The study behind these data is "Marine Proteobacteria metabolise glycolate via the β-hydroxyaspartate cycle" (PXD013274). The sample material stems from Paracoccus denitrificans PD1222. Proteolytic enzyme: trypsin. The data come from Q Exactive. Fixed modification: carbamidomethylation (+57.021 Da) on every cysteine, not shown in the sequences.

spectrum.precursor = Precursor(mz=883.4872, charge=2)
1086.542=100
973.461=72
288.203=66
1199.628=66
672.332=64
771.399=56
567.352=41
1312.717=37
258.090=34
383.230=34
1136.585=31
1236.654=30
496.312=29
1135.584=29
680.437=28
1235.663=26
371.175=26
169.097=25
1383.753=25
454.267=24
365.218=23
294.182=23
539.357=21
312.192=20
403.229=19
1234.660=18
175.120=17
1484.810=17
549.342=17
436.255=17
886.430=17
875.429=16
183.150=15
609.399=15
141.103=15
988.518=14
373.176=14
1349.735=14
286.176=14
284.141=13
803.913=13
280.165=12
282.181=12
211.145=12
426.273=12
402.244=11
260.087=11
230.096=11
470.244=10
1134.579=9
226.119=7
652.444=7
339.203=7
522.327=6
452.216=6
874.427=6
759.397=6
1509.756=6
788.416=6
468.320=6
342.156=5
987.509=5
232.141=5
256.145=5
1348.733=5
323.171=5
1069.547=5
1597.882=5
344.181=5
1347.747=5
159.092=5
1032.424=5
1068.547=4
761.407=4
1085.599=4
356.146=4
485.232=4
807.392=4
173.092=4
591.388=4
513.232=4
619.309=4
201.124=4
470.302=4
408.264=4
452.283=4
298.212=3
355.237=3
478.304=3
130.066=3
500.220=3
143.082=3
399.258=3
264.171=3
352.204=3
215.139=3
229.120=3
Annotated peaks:
  1086.542 y10
  973.461 y9
  288.203 y2
  1199.628 y11
  672.332 y6
  771.399 y7
  567.352 b6
  1312.717 y12
  383.230 b4
  496.312 int PLTAL
  680.437 b7
  169.097 b2
  1383.753 y13
  454.267 b5
  365.218 b4-H2O
  294.182 int PLT-H2O
  539.357 a6
  312.192 int PLT
  403.229 y3
  175.120 y1
  1484.810 y14
  549.342 b6-H2O
  436.255 b5-H2O
  886.430 y8
  183.150 int PL-CO
  609.399 int PLTALI
  141.103 a2
  286.176 int LTA
  282.181 b3
  211.145 int PL
  426.273 a5
  652.444 a7
  1597.882 y15
  173.092 int TA
  201.124 int LS
  298.212 int ALI
  355.237 a4
  264.171 b3-H2O
  215.139 int LT
  229.120 int DL
Top hit: APLTALILSDVPGDDLR, 0.99
Formula: C78H132N20O26; Calculated monoisotopic mass: 1764.9622 Da; Explained intensity: 65%; Bonds covered: 13 of 16; Organism: Paracoccus denitrificans; Precursor neutral mass: 1764.960 Da; Order taken from the database: A1-P2, P12-D14